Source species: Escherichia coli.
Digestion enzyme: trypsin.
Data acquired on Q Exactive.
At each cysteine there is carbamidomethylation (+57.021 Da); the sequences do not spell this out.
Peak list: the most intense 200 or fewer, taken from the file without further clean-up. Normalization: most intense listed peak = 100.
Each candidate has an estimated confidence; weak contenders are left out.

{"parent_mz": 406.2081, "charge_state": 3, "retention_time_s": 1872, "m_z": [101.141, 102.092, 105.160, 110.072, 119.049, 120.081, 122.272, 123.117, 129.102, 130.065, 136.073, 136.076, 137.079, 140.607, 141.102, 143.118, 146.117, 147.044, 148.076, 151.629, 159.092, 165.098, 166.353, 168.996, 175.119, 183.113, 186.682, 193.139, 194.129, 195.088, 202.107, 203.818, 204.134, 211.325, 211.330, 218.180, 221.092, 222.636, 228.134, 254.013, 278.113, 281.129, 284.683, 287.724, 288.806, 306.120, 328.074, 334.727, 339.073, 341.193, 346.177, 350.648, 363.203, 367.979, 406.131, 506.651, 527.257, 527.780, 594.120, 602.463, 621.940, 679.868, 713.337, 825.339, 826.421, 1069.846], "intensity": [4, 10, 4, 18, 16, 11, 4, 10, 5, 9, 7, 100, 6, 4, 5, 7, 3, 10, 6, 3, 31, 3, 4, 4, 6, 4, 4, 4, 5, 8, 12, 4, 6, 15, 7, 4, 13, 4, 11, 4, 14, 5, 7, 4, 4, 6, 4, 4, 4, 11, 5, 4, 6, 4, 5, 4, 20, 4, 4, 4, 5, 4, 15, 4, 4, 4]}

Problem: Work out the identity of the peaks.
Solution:
m/z 204.134: y2 +GK
m/z 341.193: y3 +H
m/z 527.257: y5 +GE
m/z 713.337: y6 +W
m/z 826.421: y7 +L
m/z 221.092: b2 +YG
m/z 278.113: b3 +G
m/z 129.102: y1-H2O
m/z 195.088: internal-HG
m/z 228.134: internal-GGL
m/z 110.072: imm H
m/z 136.076: imm Y
m/z 159.092: imm W
m/z 137.079: imm Y iso1

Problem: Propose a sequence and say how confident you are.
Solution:
* YGGLLWGEHGK (0.99)

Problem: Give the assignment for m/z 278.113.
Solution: m/z 278.113 is assigned as b3, that is, the first 3 residues (YGG), charge 1+.

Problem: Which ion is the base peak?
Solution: You are looking at imm Y at m/z 136.076, which corresponds to the immonium ion of tyrosine.

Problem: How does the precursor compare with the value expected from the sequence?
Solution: The error is -1.0 ppm relative to the theoretical m/z of 406.2085.